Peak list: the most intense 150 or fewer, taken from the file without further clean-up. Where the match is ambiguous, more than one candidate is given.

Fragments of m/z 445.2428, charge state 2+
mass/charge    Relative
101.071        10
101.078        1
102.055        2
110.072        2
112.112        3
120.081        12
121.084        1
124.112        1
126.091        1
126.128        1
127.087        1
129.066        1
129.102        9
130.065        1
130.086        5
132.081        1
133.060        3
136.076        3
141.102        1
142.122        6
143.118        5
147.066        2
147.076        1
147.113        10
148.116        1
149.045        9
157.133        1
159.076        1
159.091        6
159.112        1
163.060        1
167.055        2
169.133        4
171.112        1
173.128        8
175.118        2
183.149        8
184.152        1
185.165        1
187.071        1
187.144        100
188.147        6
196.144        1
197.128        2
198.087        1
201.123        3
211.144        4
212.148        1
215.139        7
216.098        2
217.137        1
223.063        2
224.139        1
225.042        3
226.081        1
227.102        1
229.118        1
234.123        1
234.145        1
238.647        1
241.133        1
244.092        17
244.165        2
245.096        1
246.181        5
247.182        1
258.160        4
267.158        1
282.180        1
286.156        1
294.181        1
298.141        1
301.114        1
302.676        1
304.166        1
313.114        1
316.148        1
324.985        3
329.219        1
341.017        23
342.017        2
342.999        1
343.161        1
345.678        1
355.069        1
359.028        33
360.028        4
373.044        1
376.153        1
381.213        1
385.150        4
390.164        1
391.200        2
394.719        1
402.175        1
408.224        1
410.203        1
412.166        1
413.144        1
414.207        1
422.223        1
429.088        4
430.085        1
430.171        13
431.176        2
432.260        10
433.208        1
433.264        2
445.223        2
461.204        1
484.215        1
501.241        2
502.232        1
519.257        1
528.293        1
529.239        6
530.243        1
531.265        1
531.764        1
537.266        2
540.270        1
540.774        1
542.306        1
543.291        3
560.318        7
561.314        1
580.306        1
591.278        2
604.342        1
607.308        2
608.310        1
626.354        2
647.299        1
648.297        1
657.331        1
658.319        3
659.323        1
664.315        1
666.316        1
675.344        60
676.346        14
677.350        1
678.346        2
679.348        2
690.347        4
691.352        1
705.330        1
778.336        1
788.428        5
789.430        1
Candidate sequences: {"TIN[Deamidated]QWVK": "99%"}
Matched intensity: 59%; From protein: Leukocyte elastase inhibitor (SERPINB1, P30740); Location: 131-137; Taxon: Homo sapiens; Neutral mass: 888.471 Da
Annotation: 147.113 = y1; 246.181 = y2; 432.260 = y3; 560.318 = y4; 675.344 = y5; 788.428 = y6; 394.719 = y6++; 215.139 = b2; 129.102 = y1-H2O; 130.086 = y1-NH3; 542.306 = y4-H2O; 543.291 = y4-NH3; 658.319 = y5-NH3; 197.128 = b2-H2O; 187.144 = a2; 201.123 = int. IN[Deamidated]-CO; 216.098 = int. N[Deamidated]Q-CO; 229.118 = int. IN[Deamidated]; 244.092 = int. N[Deamidated]Q; 258.160 = int. WV-CO; 286.156 = int. WV; 430.171 = int. N[Deamidated]QW; 529.239 = int. N[Deamidated]QWV; 101.071 = imm. Q; 159.091 = imm. W; 148.116 = y1 isotope; 188.147 = a2 isotope; 245.096 = int. N[Deamidated]Q isotope; 247.182 = y2 isotope; 431.176 = int. N[Deamidated]QW isotope; 433.264 = y3 isotope; 530.243 = int. N[Deamidated]QWV isotope; 659.323 = y5-NH3 isotope; 676.346 = y5 isotope; 677.350 = y5 2nd isotope; 789.430 = y6 isotope

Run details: Taxon: Homo sapiens. Recorded for this sample: fraction: 01. Proteins were proteolysed with trypsin. The data were collected using HCD fragmentation.